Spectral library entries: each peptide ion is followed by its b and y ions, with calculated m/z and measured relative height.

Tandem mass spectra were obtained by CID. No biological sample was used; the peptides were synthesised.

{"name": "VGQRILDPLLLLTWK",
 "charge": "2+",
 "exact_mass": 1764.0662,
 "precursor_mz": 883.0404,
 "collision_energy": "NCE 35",
 "productMz": [285.156, 333.192, 434.240, 440.256, 441.257, 492.318, 496.798, 547.324, 553.340, 554.341, 606.374, 609.882, 660.408, 666.424, 667.425, 716.948, 740.966, 773.492, 782.452, 804.995, 809.988, 833.506, 886.576, 983.629, 992.589, 1098.656, 1105.673, 1211.740, 1218.757, 1324.824, 1331.841, 1432.889, 1618.968],
 "rel": [1, 5, 7, 1, 1, 1, 4, 6, 12, 2, 1, 11, 7, 4, 5, 6, 2, 6, 100, 1, 2, 4, 1, 77, 9, 3, 15, 4, 12, 2, 12, 13, 5],
 "ion": ["b3", "y2", "y3", "b8++", "b4", "y8++", "b9++", "y4", "b10++", "b5", "y10++", "b11++", "y5", "b12++", "b6", "b13++", "y12++", "y6", "b7", "y13++", "b14++", "y14++", "y7", "y8", "b9", "y9", "b10", "y10", "b11", "y11", "b12", "b13", "b14"]}

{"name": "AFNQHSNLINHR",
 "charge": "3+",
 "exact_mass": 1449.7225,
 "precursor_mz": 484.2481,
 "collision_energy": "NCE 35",
 "productMz": [175.119, 213.614, 219.113, 270.156, 299.640, 312.178, 326.698, 333.156, 343.156, 383.720, 400.178, 426.221, 427.236, 456.720, 495.765, 513.262, 539.305, 559.794, 570.283, 598.273, 616.816, 638.813, 652.389, 685.305, 690.350, 766.432, 799.348, 853.464, 912.432, 990.523, 1025.516],
 "rel": [2, 1, 9, 2, 1, 2, 2, 1, 1, 2, 1, 27, 10, 10, 8, 2, 12, 6, 2, 2, 100, 2, 3, 1, 9, 1, 2, 1, 7, 1, 1],
 "ion": ["y1", "y3++", "b2", "y4++", "b5++", "y2", "y5++", "b3", "b6++", "y6++", "b7++", "y3", "y7++", "b8++", "y8++", "b9++", "y4", "y9++", "b10++", "b5", "y10++", "b11++", "y5", "b6", "y11++", "y6", "b7", "y7", "b8", "y8", "b9"]}

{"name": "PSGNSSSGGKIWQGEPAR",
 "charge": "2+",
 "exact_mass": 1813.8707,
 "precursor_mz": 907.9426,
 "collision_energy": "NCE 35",
 "productMz": [343.209, 356.156, 430.199, 443.188, 472.251, 529.273, 530.221, 542.799, 571.309, 617.253, 643.336, 643.810, 657.331, 672.321, 674.274, 686.852, 730.368, 731.295, 785.368, 787.390, 815.900, 820.887, 843.411, 859.390, 859.416, 956.495, 972.474, 1084.590, 1141.611, 1158.554, 1198.633, 1285.665, 1286.612, 1343.634, 1372.697, 1459.729, 1472.676, 1573.772, 1630.793, 1640.766, 1717.825],
 "rel": [35, 4, 1, 4, 3, 30, 10, 2, 1, 2, 4, 4, 30, 1, 2, 5, 11, 2, 2, 8, 47, 1, 100, 68, 68, 53, 25, 11, 20, 17, 33, 26, 36, 4, 18, 10, 35, 1, 1, 6, 1],
 "ion": ["y3", "b4", "b10++", "b5", "y4", "y5", "b6", "y9++", "y10++", "b7", "y12++", "b13++", "y6", "b14++", "b8", "y13++", "y14++", "b9", "b16++", "y15++", "y16++", "b17++", "y7", "b10", "y17++", "y8", "b11", "y9", "y10", "b12", "y11", "y12", "b13", "b14", "y13", "y14", "b15", "y15", "y16", "b17", "y17"]}

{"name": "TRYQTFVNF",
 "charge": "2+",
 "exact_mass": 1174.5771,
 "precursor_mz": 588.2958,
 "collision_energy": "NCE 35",
 "productMz": [166.086, 258.156, 275.143, 280.129, 379.198, 399.201, 421.219, 448.735, 505.756, 526.266, 537.772, 549.278, 627.314, 650.326, 755.372, 797.394, 896.462, 918.436, 1010.505],
 "rel": [1, 6, 1, 45, 15, 1, 2, 8, 77, 13, 1, 16, 9, 17, 1, 35, 100, 8, 16],
 "ion": ["y1", "b2", "b4++", "y2", "y3", "b6++", "b3", "b7++", "b8++", "y4", "y8++", "b4", "y5", "b5", "y6", "b6", "b7", "y7", "b8"]}

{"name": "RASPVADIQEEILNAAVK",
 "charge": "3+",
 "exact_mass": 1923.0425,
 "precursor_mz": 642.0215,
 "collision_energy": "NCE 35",
 "productMz": [228.146, 246.181, 256.153, 308.195, 315.178, 317.218, 349.185, 388.255, 405.727, 412.230, 429.258, 469.756, 493.779, 502.298, 511.299, 534.278, 557.809, 582.336, 598.799, 614.351, 615.382, 655.341, 671.864, 697.363, 707.383, 711.883, 728.466, 768.904, 804.423, 805.443, 810.447, 839.942, 857.509, 884.478, 889.476, 938.505, 986.552, 1067.548, 1114.610, 1196.591, 1227.694, 1309.675, 1422.759],
 "rel": [2, 26, 1, 1, 3, 14, 4, 19, 30, 1, 2, 10, 5, 80, 17, 41, 18, 14, 45, 9, 82, 58, 1, 52, 2, 73, 31, 13, 39, 7, 34, 100, 31, 1, 100, 14, 29, 5, 12, 7, 1, 1, 1],
 "ion": ["b2", "y2", "b5++", "y6++", "b3", "y3", "b7++", "y4", "b8++", "b4", "y8++", "b9++", "y9++", "y5", "b5", "b10++", "y10++", "b6", "b11++", "y11++", "y6", "b12++", "y12++", "b7", "y13++", "b13++", "y7", "b14++", "b15++", "y15++", "b8", "b16++", "y8", "y17++", "b17++", "b9", "y9", "b10", "y10", "b11", "y11", "b12", "b13"]}

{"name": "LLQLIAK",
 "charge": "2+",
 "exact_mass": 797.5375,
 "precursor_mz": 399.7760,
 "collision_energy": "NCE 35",
 "productMz": [147.113, 218.150, 227.175, 286.692, 331.234, 343.234, 355.234, 444.318, 468.318, 572.377, 581.402, 652.439, 685.461],
 "rel": [2, 5, 27, 1, 3, 1, 6, 13, 3, 100, 4, 3, 10],
 "ion": ["y1", "y2", "b2", "y5++", "y3", "y6++", "b3", "y4", "b4", "y5", "b5", "b6", "y6"]}

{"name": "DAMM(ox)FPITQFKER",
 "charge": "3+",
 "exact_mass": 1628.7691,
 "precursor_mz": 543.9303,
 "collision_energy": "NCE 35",
 "productMz": [175.119, 187.071, 290.166, 304.162, 318.112, 354.195, 404.719, 461.261, 465.147, 579.325, 583.322, 612.216, 656.840, 707.383, 709.268, 722.360, 728.336, 808.431, 822.352, 921.515, 923.400, 1018.568, 1051.459, 1165.636, 1198.527],
 "rel": [7, 5, 1, 1, 5, 1, 3, 3, 14, 3, 57, 8, 100, 2, 2, 65, 3, 1, 1, 1, 1, 1, 1, 1, 1],
 "ion": ["y1", "b2", "y4++", "y2", "b3", "y5++", "y6++", "y7++", "b4", "y4", "y9++", "b5", "y10++", "y5", "b6", "y11++", "b12++", "y6", "b7", "y7", "b8", "y8", "b9", "y9", "b10"]}

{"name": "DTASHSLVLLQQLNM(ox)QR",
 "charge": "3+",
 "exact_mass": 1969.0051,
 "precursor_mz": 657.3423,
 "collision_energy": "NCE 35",
 "productMz": [217.082, 282.632, 288.119, 300.125, 303.178, 339.174, 375.151, 403.203, 406.201, 450.213, 462.743, 467.232, 512.210, 519.285, 523.774, 564.256, 580.316, 583.314, 599.242, 629.850, 647.344, 677.340, 686.392, 703.886, 712.326, 729.909, 760.907, 798.438, 805.398, 811.394, 834.425, 841.954, 877.473, 924.479, 927.996, 933.457, 1037.563, 1046.541, 1159.625, 1165.621, 1293.680, 1406.764, 1520.807],
 "rel": [1, 1, 1, 1, 13, 6, 1, 7, 1, 24, 22, 16, 2, 53, 20, 91, 17, 40, 2, 9, 77, 53, 2, 100, 5, 1, 21, 2, 43, 32, 38, 1, 2, 45, 1, 25, 27, 2, 1, 8, 2, 1, 1],
 "ion": ["b2", "y4++", "b3", "b6++", "y2", "y5++", "b4", "y6++", "b8++", "y3", "b9++", "y7++", "b5", "b10++", "y8++", "y4", "y9++", "b11++", "b6", "y10++", "b12++", "y5", "y11++", "b13++", "b7", "y12++", "b14++", "y13++", "y6", "b8", "b15++", "y14++", "y15++", "b9", "y16++", "y7", "b10", "y8", "y9", "b11", "b12", "b13", "b14"]}

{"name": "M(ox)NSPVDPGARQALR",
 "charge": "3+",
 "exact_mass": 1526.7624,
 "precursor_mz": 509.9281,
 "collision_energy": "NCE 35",
 "productMz": [175.119, 180.124, 244.153, 262.086, 288.203, 322.204, 349.118, 359.240, 386.233, 434.759, 446.170, 487.299, 492.273, 521.243, 541.807, 545.239, 585.272, 590.333, 620.791, 633.849, 643.400, 660.266, 677.333, 690.871, 714.437, 757.319, 771.458, 814.340, 868.511, 885.377, 1179.659, 1240.574],
 "rel": [1, 1, 1, 6, 1, 1, 5, 1, 1, 100, 1, 2, 4, 1, 1, 1, 1, 28, 1, 14, 4, 16, 1, 2, 3, 1, 1, 1, 1, 1, 1, 1],
 "ion": ["y1", "y3++", "y4++", "b2", "y2", "y5++", "b3", "y3", "y7++", "y8++", "b4", "y4", "y9++", "b10++", "y10++", "b5", "b11++", "y11++", "b12++", "y12++", "y5", "b6", "b13++", "y13++", "y6", "b7", "y7", "b8", "y8", "b9", "y11", "b12"]}

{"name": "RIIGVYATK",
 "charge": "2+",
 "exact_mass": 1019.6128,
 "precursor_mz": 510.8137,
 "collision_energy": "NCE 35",
 "productMz": [147.113, 248.160, 270.187, 270.192, 291.168, 319.198, 351.719, 376.221, 383.277, 387.237, 432.763, 437.761, 440.298, 482.261, 539.366, 581.329, 638.351, 702.430, 751.435, 773.467, 864.519, 874.515],
 "rel": [5, 33, 2, 2, 1, 18, 2, 1, 8, 5, 1, 11, 6, 27, 48, 1, 7, 56, 7, 100, 7, 65],
 "ion": ["y1", "y2", "b5++", "b2", "y5++", "y3", "b6++", "y7++", "b3", "b7++", "y8++", "b8++", "b4", "y4", "b5", "y5", "y6", "b6", "y7", "b7", "y8", "b8"]}

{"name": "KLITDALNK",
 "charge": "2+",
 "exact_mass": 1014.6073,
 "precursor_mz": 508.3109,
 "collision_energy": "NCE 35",
 "productMz": [147.113, 242.186, 261.156, 355.270, 374.240, 378.237, 387.721, 435.258, 444.263, 445.277, 456.318, 560.304, 571.345, 642.382, 661.352, 755.466, 774.436, 869.509, 887.520],
 "rel": [1, 9, 7, 10, 3, 1, 1, 1, 1, 36, 4, 10, 26, 5, 43, 17, 100, 11, 97],
 "ion": ["y1", "b2", "y2", "b3", "y3", "b7++", "y7++", "b8++", "y8++", "y4", "b4", "y5", "b5", "b6", "y6", "b7", "y7", "b8", "y8"]}